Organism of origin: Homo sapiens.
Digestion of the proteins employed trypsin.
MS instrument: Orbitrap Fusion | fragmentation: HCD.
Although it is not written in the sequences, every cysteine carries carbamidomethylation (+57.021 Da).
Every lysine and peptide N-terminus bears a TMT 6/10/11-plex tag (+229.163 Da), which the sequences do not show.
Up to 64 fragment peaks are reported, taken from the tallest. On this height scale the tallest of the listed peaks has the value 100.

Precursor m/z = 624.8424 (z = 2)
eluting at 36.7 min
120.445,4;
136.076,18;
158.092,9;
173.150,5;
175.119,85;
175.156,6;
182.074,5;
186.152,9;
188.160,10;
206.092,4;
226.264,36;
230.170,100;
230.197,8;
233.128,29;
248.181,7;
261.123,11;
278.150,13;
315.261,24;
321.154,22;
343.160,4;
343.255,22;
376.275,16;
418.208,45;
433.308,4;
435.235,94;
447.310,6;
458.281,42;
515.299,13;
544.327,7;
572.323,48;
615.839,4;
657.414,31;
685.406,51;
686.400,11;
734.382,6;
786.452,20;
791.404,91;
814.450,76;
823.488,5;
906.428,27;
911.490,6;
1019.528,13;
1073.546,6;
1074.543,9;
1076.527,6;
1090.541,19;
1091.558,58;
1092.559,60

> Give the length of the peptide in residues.
Residues: 9.

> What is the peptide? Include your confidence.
{"LDGGIEPYR": 0.99}

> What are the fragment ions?
136.076 imm(Y)
158.092 y1-NH3
175.119 y1
230.170 tag ion
233.128 internal PY-CO
261.123 internal PY
315.261 a1
321.154 y2-NH3
343.160 internal DGGI
343.255 b1
418.208 y3-NH3
435.235 y3
458.281 b2
515.299 b3
544.327 a4
572.323 b4
615.839 p-H2O²⁺
657.414 a5
685.406 b5
734.382 y6
786.452 a6
791.404 y7
814.450 b6
906.428 y8

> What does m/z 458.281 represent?
m/z 458.281 = b2; the first 2 residues (LD), charge 1+.

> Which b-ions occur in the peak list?
b1, b2, b3, b4, b5 and b6.

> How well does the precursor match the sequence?
m/z calculated: 624.8429. Resulting error: -0.8 ppm.